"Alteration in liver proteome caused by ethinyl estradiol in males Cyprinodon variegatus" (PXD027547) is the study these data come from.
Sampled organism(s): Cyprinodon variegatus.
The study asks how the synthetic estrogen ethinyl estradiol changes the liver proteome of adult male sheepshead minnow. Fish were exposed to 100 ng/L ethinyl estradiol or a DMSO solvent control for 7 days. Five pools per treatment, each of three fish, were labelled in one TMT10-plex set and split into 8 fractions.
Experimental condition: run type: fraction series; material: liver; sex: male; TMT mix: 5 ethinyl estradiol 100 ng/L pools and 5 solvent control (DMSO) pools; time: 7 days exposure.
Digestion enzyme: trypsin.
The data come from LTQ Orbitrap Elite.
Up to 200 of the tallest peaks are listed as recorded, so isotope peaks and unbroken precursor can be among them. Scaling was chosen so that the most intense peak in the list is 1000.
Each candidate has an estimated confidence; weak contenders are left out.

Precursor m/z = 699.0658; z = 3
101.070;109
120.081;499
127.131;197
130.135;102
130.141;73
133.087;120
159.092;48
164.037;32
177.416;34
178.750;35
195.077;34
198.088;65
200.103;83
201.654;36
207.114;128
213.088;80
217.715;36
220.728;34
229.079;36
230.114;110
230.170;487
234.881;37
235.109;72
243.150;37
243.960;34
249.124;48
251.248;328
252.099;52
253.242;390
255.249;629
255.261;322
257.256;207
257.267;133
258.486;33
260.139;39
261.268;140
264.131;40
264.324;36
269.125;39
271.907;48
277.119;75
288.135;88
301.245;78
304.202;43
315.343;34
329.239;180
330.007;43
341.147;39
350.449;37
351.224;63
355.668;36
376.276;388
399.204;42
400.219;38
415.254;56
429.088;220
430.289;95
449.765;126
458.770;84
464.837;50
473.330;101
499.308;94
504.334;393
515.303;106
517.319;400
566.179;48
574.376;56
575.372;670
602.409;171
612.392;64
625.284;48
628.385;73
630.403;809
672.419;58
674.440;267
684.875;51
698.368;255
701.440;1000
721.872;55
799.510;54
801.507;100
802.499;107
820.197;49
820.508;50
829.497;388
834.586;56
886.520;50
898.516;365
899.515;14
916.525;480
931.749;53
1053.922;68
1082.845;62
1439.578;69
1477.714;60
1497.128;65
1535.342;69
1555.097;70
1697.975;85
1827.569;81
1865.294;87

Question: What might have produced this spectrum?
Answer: [TMT6plex]-VTSLAQSFETQVAQK[TMT6plex]
Certainty: 99%

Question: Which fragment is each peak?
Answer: 101.070 (Q immonium); 120.081 (F immonium); 127.131 (tag reporter); 130.135 (tag reporter); 130.141 (tag reporter); 200.103 (AQ internal); 207.114 (SF-CO internal); 230.114 (TQ internal); 230.170 (tag ion); 235.109 (SF internal); 249.124 (FE-CO internal); 277.119 (FE internal); 301.245 (a1); 329.239 (b1); 376.276 (y1); 400.219 (SLAQ internal); 430.289 (b2); 499.308 (b3-H2O); 504.334 (y2); 517.319 (b3); 575.372 (y3); 602.409 (a4); 612.392 (b4-H2O); 630.403 (b4); 674.440 (y4); 701.440 (b5); 801.507 (a6); 802.499 (y5); 829.497 (b6); 886.520 (y6-NH3); 898.516 (b7-H2O); 899.515 (b7-H2O iso1); 916.525 (b7)

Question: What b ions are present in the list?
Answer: b1, b2, b3, b4, b5, b6 and b7.